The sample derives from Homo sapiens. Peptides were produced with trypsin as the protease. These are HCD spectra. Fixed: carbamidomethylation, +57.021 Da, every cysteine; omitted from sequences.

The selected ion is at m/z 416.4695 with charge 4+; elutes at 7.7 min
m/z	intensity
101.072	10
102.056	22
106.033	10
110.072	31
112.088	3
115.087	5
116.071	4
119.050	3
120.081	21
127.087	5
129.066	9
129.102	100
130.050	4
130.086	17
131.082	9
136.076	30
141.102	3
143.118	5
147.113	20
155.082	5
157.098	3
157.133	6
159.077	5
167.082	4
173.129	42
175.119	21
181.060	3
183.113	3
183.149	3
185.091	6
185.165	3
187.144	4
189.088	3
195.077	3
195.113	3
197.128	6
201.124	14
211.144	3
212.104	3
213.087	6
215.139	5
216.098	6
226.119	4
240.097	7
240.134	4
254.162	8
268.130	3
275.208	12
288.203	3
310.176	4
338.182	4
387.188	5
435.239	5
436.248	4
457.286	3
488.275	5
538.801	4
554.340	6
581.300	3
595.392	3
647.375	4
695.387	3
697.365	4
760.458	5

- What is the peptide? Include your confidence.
  SLEQETSQLEKDKK - firm

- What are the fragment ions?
  129.102 y1-H2O
173.129 a2
102.056 imm(E)
147.113 y1
130.086 y1-NH3
201.124 b2
275.208 y2
101.072 imm(Q)
760.458 y6
488.275 y8^2
436.248 y7-NH3^2
647.375 y5
538.801 y9^2
183.113 b2-H2O

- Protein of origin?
  Girdin (CCDC88A, Q3V6T2), residues 819 to 832.

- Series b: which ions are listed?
  b2.

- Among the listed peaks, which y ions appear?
  y1, y2, y5, y6, y8 and y9.

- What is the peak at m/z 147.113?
  The signal at m/z 147.113 corresponds to y1, namely the last residue (K), charge 1+.